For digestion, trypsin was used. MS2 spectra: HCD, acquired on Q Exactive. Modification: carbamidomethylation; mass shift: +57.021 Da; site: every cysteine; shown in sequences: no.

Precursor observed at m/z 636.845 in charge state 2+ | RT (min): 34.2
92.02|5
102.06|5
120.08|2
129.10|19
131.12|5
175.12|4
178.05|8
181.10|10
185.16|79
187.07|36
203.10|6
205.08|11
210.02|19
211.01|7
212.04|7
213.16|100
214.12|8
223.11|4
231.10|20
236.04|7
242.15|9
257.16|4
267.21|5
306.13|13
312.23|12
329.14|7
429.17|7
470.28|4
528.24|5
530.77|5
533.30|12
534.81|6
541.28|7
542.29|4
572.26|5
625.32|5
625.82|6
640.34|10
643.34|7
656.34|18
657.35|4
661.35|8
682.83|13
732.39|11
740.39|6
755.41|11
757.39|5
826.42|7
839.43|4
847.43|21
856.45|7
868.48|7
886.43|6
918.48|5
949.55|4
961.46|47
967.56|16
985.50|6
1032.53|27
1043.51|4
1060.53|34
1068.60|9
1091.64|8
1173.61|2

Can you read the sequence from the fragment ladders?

The precursor has m/z 636.845 and charge 2+, which gives a neutral mass of 1271.675 Da.

y fragments, read from the C-terminus, starting with one water and one proton (19.018):
y(n) 205.08: +186.06 = perhaps W, or A + D, or E + G (order unknown)
y(n) 306.13: +101.05 = T
y(n) 533.30: +227.17 = perhaps K + V (order unknown)
y(n) 661.35: +128.05 = Q
y(n) 732.39: +71.04 = A
y(n) 847.43: +115.04 = D
y(n) 961.46: +114.03 = N
y(n) 1060.53: +99.07 = V
y(n) 1173.61: +113.08 = L/I
Gap from the last y ion to MH+: 99.07 = V

The b series is read from the N-terminus and starts from a proton (1.007):
b2 213.16: +212.15 = perhaps L/I + V (order unknown)
b3 312.23: +99.07 = V
b(n) 740.39: +428.16 = an open gap
b(n) 868.48: +128.09 = K
b(n) 967.56: +99.08 = V
b(n) 1068.60: +101.04 = T
Going from the last b ion to the whole peptide (MH+ minus water): 186.07 = perhaps W, or A + D, or E + G (order unknown)

Result: VLVNDAQKVT[186.06], incomplete where a mass is shown. Any L could be I.

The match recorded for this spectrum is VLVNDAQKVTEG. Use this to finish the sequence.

186.06 = EG (calculated 186.064)
The peptide's calculated mass is 1271.672 Da.

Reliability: 0.99
Matched peaks: {"imm(E)": 102.06, "a2+": 185.16, "y2-H2O+": 187.07, "int TE-CO": 203.10, "y2+": 205.08, "b2+": 213.16, "int VN": 214.12, "int TE": 231.10, "int QK": 257.16, "y3+": 306.13, "b3+": 312.23, "int VND": 329.14, "int NDAQ": 429.17, "y10++": 530.77, "y5+": 533.30, "b10++": 534.81, "y6-H2O+": 643.34, "y6+": 661.35, "y7+": 732.39, "b7+": 740.39, "y8+": 847.43, "b8+": 868.48, "b9-H2O+": 949.55, "y9+": 961.46, "b9+": 967.56, "y10-NH3+": 1043.51, "y10+": 1060.53, "b10+": 1068.60, "y11+": 1173.61}